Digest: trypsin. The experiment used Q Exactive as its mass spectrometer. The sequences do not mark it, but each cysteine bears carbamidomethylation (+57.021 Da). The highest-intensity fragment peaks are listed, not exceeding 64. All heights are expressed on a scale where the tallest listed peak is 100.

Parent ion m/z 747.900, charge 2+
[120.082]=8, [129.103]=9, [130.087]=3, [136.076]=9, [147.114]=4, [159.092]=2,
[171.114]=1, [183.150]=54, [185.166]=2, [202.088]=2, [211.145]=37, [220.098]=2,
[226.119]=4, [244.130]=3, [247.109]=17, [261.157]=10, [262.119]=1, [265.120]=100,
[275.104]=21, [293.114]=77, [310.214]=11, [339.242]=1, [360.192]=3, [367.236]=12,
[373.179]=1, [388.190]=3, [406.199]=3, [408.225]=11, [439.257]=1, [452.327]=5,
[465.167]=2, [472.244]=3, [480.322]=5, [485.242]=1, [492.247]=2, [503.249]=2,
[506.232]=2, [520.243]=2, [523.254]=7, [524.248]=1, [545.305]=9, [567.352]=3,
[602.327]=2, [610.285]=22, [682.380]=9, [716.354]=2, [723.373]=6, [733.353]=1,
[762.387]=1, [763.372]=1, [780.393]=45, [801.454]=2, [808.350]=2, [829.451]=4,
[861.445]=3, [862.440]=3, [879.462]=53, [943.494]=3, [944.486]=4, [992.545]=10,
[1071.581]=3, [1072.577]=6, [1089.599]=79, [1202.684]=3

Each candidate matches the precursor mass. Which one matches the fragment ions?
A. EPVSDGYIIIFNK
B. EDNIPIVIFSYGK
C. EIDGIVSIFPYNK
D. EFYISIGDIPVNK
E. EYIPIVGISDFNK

The answer is E. Number of matched b and y ions: 3 for A, 1 for B, 3 for C, 2 for D and 15 for E.

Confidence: confident, 99%
Peaks accounted for: 147.114: y1, 261.157: y2, 408.225: y3, 523.254: y4, 610.285: y5, 723.373: y6, 780.393: y7, 879.462: y8, 992.545: y9, 1089.599: y10, 545.305: y10 2+, 1202.684: y11, 293.114: b2, 406.199: b3, 503.249: b4, 129.103: y1-H2O, 130.087: y1-NH3, 244.130: y2-NH3, 506.232: y4-NH3, 762.387: y7-H2O, 763.372: y7-NH3, 861.445: y8-H2O, 862.440: y8-NH3, 1071.581: y10-H2O, 1072.577: y10-NH3, 275.104: b2-H2O, 388.190: b3-H2O, 485.242: b4-H2O, 265.120: a2, 171.114: int GI, 183.150: int IP-CO, 211.145: int IP, 262.119: int FN, 310.214: int PIV, 367.236: int PIVG, 480.322: int PIVGI, 567.352: int PIVGIS, 120.082: immonium F, 136.076: immonium Y